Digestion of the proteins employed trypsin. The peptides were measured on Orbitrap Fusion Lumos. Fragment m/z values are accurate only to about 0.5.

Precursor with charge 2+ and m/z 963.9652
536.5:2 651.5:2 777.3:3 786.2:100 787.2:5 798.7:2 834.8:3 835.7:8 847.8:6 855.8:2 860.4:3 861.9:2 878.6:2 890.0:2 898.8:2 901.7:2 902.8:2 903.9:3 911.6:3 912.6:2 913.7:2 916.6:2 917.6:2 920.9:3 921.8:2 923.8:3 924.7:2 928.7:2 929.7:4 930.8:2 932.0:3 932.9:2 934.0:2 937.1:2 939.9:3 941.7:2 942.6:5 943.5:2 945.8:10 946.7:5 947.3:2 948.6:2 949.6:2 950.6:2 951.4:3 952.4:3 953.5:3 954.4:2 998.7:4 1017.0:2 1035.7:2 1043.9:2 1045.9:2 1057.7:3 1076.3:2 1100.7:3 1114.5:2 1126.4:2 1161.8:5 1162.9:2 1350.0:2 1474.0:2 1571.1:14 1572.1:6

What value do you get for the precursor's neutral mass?
First m/z − 1.00728, then × 2: 1925.916 Da.

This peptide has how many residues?
Residues: 17.

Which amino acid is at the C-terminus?
Lysine, written K.

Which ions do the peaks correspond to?
536.5 y5, 651.5 y6, 798.7 y7, 1161.8 y10, 1474.0 y13, 1571.1 y14, 786.2 y14++, 835.7 y15++, 929.7 b8, 930.8 b8 isotope, 1162.9 y10 isotope, 1572.1 y14 isotope

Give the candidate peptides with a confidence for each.
EQVPPSQYSLFDFGGQK
Posterior probability: 0.99

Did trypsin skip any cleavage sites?
No, none.